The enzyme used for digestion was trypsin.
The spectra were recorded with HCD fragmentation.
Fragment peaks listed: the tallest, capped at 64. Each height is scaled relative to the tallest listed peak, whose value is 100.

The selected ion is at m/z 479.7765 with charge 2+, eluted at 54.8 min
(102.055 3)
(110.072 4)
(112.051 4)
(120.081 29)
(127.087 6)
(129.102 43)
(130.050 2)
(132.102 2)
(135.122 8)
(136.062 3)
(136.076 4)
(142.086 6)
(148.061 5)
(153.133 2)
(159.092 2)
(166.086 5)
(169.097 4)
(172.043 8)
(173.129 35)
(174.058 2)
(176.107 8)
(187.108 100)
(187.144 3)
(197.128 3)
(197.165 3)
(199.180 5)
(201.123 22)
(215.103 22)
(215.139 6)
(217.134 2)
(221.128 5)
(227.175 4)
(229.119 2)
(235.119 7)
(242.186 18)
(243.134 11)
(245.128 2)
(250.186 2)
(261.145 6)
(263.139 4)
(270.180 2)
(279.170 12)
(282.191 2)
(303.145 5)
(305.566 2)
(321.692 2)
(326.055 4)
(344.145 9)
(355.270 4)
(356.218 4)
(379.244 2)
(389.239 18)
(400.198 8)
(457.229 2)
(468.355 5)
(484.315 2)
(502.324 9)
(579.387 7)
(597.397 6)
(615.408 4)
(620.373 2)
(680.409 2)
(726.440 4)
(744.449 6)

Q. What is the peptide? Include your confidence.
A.
1. DVELLKLE	99%

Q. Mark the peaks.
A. 148.061 = y(1), 261.145 = y(2), 389.239 = y(3), 502.324 = y(4), 615.408 = y(5), 744.449 = y(6), 215.103 = b(2), 344.145 = b(3), 457.229 = b(4), 130.050 = y(1)-H2O, 243.134 = y(2)-H2O, 484.315 = y(4)-H2O, 597.397 = y(5)-H2O, 726.440 = y(6)-H2O, 187.108 = a(2), 355.270 = internal-LLK, 356.218 = internal-ELL, 468.355 = internal-LLKL, 102.055 = immonium E

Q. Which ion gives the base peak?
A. At m/z 187.108: a(2), corresponding to the first 2 residues (DV), charge 1+, minus CO.

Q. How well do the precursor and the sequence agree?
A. The error is +0.2 ppm relative to the theoretical m/z of 479.7764.

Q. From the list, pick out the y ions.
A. y1, y2, y3, y4, y5 and y6.

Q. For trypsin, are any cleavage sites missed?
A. The missed-cleavage count is 1, with no cut after K6.